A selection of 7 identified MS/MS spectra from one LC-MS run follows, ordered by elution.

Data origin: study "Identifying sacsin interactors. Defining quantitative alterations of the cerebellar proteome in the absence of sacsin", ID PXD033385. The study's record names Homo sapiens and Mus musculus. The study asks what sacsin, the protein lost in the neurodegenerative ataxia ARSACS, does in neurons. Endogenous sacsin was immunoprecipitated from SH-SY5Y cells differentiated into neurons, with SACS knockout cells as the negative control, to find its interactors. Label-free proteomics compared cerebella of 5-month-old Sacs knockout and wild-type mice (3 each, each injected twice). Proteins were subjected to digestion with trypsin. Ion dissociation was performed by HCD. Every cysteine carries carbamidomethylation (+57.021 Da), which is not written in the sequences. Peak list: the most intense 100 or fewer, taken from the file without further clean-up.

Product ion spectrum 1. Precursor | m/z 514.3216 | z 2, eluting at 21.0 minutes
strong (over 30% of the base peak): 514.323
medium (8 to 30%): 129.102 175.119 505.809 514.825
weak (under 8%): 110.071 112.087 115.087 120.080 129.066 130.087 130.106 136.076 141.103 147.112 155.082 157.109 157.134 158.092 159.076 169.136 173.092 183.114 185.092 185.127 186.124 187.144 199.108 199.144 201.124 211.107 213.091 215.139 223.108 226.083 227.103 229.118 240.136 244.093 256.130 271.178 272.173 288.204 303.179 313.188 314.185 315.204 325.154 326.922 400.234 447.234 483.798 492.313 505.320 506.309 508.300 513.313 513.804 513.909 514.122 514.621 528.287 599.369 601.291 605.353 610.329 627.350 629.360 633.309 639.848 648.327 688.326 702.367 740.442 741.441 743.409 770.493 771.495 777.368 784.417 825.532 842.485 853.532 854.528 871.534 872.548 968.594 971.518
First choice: RTAAQVLIR (confidence 99%)
Labelled peaks: 112.087 imm(R-17), 157.109 y1-18, 158.092 y1-17, 175.119 y1, 256.130 b5-17^2+, 271.178 y2-17, 288.204 y2, 314.185 b6^2+, 400.234 b4, 505.320 precursor-18^2+, 505.809 precursor-17^2+, 506.309 precursor-17^2+ M+1, 514.323 precursor^2+, 514.825 precursor^2+ M+1, 528.287 b5, 610.329 b6-17, 627.350 b6, 740.442 b7, 741.441 b7 M+1, 770.493 y7, 771.495 y7 M+1, 825.532 a8, 853.532 b8, 854.528 b8 M+1, 871.534 y8

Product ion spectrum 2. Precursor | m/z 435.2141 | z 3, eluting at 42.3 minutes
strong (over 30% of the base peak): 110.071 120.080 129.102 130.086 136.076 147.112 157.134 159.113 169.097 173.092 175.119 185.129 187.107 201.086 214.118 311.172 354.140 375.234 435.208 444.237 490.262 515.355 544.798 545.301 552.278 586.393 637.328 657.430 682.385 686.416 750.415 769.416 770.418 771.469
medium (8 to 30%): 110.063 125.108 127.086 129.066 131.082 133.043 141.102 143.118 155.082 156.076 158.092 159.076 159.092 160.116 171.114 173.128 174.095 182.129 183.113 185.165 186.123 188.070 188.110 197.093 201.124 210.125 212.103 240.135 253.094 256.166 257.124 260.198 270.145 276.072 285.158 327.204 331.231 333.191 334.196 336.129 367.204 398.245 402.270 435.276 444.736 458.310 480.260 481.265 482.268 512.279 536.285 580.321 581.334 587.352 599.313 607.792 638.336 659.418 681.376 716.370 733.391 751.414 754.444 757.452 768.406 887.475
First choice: AETDHLFDLSR (confidence 99%)
Labelled peaks: 110.071 imm(H), 120.080 imm(F), 158.092 y1-17, 173.092 a2, 174.095 a2 M+1, 175.119 y1, 201.086 b2, 336.129 int. TDH-18, 354.140 int. TDH, 375.234 y3, 444.237 y7^2+, 444.736 y7^2+ M+1, 490.262 y4, 552.278 y9^2+, 607.792 y10-18^2+, 637.328 y5, 638.336 y5 M+1, 733.391 y6-17, 750.415 y6, 751.414 y6 M+1, 887.475 y7

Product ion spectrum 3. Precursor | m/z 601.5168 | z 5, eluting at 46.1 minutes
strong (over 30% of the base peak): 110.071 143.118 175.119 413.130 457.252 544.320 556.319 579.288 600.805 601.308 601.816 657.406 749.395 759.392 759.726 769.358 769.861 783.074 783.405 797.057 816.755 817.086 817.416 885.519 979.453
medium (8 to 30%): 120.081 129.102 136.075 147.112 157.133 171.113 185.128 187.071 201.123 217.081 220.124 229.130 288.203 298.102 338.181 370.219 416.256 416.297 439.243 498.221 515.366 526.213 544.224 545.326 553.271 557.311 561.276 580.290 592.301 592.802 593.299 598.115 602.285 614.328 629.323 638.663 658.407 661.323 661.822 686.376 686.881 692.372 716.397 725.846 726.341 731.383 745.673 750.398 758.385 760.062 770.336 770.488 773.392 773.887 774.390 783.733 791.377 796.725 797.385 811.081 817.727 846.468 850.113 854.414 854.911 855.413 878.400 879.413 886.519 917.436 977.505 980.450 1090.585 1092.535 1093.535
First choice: RNVSVTAYRPLGGSGGGFHLMDDTVIRK (confidence 99%)
Labelled peaks: 110.071 imm(H), 120.081 imm(F), 129.102 y1-18, 136.075 imm(Y), 147.112 y1, 220.124 b4-18^2+, 229.130 b4^2+, 370.219 b3, 416.297 y3, 439.243 b4-18, 457.252 b4, 515.366 y4, 556.319 b5, 598.115 precursor-17^5+, 614.328 y10^2+, 638.663 b19^3+, 686.376 b13^2+, 686.881 b13^2+ M+1, 749.395 b15-18^2+, 758.385 b22^3+, 759.392 y21^3+, 759.726 y21^3+ M+1, 760.062 y21^3+ M+2, 773.392 y14^2+, 773.887 y14^2+ M+1, 774.390 y14^2+ M+2, 783.074 y22^3+, 783.405 y22^3+ M+1, 783.733 y22^3+ M+2, 796.725 b23^3+, 797.057 b23^3+ M+1, 797.385 b23^3+ M+2, 816.755 y23^3+, 817.086 y23^3+ M+1, 817.416 y23^3+ M+2, 846.468 y7, 977.505 y8, 1090.585 y9
Probable co-eluting peptide: HSLPSGLGLSETQITSHGFDSTK/4 at m/z 600.55, with 338.181 b3, 579.288 b6, 692.372 b7, 878.400 y8, 979.453 y9, 1092.535 y10

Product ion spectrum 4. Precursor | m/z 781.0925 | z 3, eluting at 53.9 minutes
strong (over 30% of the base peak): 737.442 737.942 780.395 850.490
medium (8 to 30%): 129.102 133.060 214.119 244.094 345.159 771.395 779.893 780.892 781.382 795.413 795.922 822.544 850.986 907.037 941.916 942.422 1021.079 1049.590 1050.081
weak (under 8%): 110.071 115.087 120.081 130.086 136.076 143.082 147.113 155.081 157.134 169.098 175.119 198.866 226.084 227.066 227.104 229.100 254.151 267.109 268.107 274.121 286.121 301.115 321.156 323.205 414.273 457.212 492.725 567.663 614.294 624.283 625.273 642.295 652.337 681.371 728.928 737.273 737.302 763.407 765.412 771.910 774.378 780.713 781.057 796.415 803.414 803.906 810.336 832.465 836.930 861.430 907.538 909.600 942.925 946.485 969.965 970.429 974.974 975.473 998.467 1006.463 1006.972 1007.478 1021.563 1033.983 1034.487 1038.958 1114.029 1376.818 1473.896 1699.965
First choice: DQGPMLPEPPKNQSPVVLGPIK (confidence 90%)
Labelled peaks: 129.102 y1-18, 130.086 y1-17, 147.113 y1, 155.081 int. GP, 226.084 b2-18, 227.066 b2-17, 227.104 int. PE, 229.100 int. PM, 244.094 b2, 286.121 int. GPM, 301.115 b3, 414.273 y4, 614.294 a6, 624.283 b6-18, 625.273 b6-17, 642.295 b6, 728.928 y14-17^2+, 737.442 y14^2+, 737.942 y14^2+ M+1, 822.544 y8, 850.490 y16^2+, 850.986 y16^2+ M+1, 907.037 y17^2+, 907.538 y17^2+ M+1, 1021.079 y19^2+, 1049.590 y20^2+, 1376.818 y13, 1473.896 y14, 1699.965 y16

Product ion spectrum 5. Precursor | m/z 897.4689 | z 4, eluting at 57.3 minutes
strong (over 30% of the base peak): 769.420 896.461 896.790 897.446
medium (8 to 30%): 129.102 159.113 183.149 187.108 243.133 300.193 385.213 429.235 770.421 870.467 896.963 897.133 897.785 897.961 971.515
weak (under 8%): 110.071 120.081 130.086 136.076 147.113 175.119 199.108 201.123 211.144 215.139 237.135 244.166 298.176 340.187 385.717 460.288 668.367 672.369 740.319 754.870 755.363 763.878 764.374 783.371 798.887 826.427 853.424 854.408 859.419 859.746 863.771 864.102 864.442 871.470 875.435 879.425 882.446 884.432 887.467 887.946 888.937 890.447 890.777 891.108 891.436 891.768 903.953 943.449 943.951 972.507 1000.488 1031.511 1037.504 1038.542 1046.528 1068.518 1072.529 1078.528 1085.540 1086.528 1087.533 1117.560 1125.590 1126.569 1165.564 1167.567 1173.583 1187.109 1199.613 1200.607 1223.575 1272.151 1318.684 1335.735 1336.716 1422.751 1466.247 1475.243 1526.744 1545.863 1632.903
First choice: SVIEPLPVTPTRDVATSPISPTENNTTPPDALTR (confidence 90%)
Labelled peaks: 159.113 a2, 175.119 y1, 183.149 int. PL-28, 187.108 b2, 199.108 int. TP, 201.123 int. VT, 211.144 int. PL, 215.139 int. LT, 243.133 int. IE, 298.176 int. PVT, 300.193 b3, 340.187 int. IEP, 385.213 y7^2+, 385.717 y7^2+ M+1, 429.235 b4, 460.288 y4, 672.369 y6, 754.870 y14-18^2+, 755.363 y14-17^2+, 763.878 y14^2+, 764.374 y14^2+ M+1, 769.420 y7, 770.421 y7 M+1, 798.887 y15-17^2+, 870.467 y8, 871.470 y8 M+1, 903.953 y17-17^2+, 971.515 y9, 1199.613 y11, 1200.607 y11 M+1, 1466.247 y28-17^2+, 1526.744 y14

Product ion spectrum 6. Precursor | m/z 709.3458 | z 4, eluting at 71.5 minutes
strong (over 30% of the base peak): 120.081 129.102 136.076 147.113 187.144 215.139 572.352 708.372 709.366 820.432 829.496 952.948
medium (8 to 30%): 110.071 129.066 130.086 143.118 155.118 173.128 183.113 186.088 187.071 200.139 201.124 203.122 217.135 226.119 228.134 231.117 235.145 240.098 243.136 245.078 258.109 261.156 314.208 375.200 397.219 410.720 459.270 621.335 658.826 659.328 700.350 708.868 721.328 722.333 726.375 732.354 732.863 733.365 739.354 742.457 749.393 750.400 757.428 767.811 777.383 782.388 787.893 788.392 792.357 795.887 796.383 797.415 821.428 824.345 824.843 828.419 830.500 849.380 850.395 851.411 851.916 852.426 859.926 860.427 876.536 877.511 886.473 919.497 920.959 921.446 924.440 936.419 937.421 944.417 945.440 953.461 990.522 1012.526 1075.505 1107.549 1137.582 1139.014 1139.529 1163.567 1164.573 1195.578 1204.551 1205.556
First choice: TLVMLDEQGEQLERIEEGM[Oxidation]DQINK (confidence 99%)
Labelled peaks: 129.102 y1-18, 130.086 y1-17, 147.113 y1, 187.144 a2, 215.139 b2, 243.136 y4-17^2+, 261.156 y2, 314.208 b3, 721.328 y18^3+, 739.354 y12^2+, 795.887 y13^2+, 796.383 y13^2+ M+1, 851.411 y14-17^2+, 851.916 y14-17^2+ M+1, 859.926 y14^2+, 860.427 y14^2+ M+1, 920.959 y16-64^2+, 924.440 y15^2+, 952.948 y16^2+, 1139.014 y19^2+, 1163.567 y20-64^2+, 1195.578 y20^2+

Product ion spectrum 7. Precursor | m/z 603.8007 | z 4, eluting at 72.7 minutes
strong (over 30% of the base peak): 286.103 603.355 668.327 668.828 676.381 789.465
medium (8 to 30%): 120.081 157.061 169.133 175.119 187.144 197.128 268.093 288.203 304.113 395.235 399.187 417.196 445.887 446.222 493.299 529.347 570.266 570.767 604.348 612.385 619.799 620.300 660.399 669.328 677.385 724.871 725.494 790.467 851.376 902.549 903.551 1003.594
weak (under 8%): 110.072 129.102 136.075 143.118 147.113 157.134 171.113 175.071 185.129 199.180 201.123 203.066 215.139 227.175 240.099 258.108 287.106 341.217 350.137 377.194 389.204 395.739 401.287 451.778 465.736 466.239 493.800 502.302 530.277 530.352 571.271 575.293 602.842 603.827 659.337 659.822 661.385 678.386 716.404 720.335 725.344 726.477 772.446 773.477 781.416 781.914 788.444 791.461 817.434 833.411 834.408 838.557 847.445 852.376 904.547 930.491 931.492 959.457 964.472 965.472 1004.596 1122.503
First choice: LAMQEFMILPVGAESFRDAMR (confidence 99%)
Labelled peaks: 120.081 imm(F), 157.134 a2, 175.119 y1, 185.129 b2, 240.099 int. GAE-18, 258.108 int. GAE, 377.194 y3, 445.887 y12^3+, 446.222 y12^3+ M+1, 570.266 y10^2+, 570.767 y10^2+ M+1, 571.271 y10^2+ M+2, 619.799 y11^2+, 620.300 y11^2+ M+1, 659.822 y12-17^2+, 668.327 y12^2+, 668.828 y12^2+ M+1, 669.328 y12^2+ M+2, 720.335 b6, 724.871 y13^2+, 781.416 y14^2+, 781.914 y14^2+ M+1, 851.376 b7, 852.376 b7 M+1, 964.472 b8, 965.472 b8 M+1, 1122.503 y10-17